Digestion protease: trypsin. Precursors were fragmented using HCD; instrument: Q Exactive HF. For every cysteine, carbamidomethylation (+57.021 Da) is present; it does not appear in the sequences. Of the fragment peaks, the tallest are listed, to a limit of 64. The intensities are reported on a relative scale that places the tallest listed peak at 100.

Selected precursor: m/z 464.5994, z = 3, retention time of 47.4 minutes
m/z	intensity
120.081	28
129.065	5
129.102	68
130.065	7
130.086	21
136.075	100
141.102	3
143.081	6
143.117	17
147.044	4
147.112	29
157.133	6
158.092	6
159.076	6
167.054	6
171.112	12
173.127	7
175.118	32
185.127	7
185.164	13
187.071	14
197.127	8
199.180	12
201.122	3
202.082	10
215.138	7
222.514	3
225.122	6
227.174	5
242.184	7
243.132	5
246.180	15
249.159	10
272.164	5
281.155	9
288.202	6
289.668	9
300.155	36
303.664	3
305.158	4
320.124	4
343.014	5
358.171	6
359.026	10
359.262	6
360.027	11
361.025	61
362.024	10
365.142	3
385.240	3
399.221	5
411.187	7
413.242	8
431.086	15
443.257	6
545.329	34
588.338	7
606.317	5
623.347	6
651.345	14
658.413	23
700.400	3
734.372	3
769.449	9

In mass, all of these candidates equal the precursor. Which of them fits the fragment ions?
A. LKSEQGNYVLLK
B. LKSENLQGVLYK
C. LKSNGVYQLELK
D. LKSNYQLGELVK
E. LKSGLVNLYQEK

Answer D: LKSNYQLGELVK. Counting the matched b and y ions gives 3 for A, 3 for B, 4 for C, 11 for D and 3 for E.

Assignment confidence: 99%
Ions assigned:
imm(Y)	136.08
y1-H2O+	129.10
LGE internal	300.16
y5+	545.33
y1+	147.11
y6+	658.41
y1-NH3+	130.09
y2+	246.18
y7-NH3+	769.45
b2+	242.18
y3+	359.26
b4+	443.26
b11++	623.35
GELV internal	399.22
b5+	606.32
b6+	734.37
SNY internal	365.14
b5++	303.66